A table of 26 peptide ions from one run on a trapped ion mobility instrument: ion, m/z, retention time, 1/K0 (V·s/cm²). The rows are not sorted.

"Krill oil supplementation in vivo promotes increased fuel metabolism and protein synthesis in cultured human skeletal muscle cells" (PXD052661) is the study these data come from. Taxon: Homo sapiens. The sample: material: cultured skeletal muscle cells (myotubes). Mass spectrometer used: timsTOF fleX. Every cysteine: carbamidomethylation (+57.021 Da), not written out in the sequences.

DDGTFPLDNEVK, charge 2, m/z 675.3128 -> 1/K0 0.880, RT 27.3 min
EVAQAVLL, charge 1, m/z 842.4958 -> 1/K0 1.222, RT 33.9 min
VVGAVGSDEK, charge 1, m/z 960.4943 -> 1/K0 1.273, RT 8.1 min
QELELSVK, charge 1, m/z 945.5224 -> 1/K0 1.274, RT 19.6 min
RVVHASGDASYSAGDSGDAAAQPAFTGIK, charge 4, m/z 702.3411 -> 1/K0 0.892, RT 19.2 min
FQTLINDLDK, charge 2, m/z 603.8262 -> 1/K0 0.859, RT 30.2 min
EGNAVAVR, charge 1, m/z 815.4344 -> 1/K0 1.179, RT 7.7 min
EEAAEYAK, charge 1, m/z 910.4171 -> 1/K0 1.248, RT 2.5 min
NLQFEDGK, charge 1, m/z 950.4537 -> 1/K0 1.270, RT 13.4 min
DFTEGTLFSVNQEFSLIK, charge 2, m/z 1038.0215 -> 1/K0 1.070, RT 56.1 min
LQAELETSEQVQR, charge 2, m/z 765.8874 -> 1/K0 0.925, RT 17.4 min
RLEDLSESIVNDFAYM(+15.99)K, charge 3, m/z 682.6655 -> 1/K0 0.875, RT 39.5 min
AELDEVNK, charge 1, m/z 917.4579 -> 1/K0 1.260, RT 9.7 min
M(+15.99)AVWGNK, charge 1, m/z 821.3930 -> 1/K0 1.195, RT 10.1 min
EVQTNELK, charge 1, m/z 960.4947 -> 1/K0 1.274, RT 8.8 min
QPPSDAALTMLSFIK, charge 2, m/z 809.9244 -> 1/K0 0.962, RT 51.4 min
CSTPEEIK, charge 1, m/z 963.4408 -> 1/K0 1.274, RT 8.7 min
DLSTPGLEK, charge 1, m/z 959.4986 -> 1/K0 1.271, RT 17.8 min
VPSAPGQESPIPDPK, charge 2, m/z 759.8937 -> 1/K0 0.932, RT 20.2 min
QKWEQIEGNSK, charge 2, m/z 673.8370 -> 1/K0 0.878, RT 9.9 min
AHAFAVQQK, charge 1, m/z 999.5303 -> 1/K0 1.275, RT 7.7 min
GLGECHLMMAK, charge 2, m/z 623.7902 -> 1/K0 0.868, RT 17.0 min
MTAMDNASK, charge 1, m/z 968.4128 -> 1/K0 1.272, RT 7.8 min
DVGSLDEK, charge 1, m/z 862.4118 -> 1/K0 1.230, RT 10.3 min
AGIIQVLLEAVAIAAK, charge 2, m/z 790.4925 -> 1/K0 1.024, RT 65.5 min
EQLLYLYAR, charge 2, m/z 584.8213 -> 1/K0 0.858, RT 31.2 min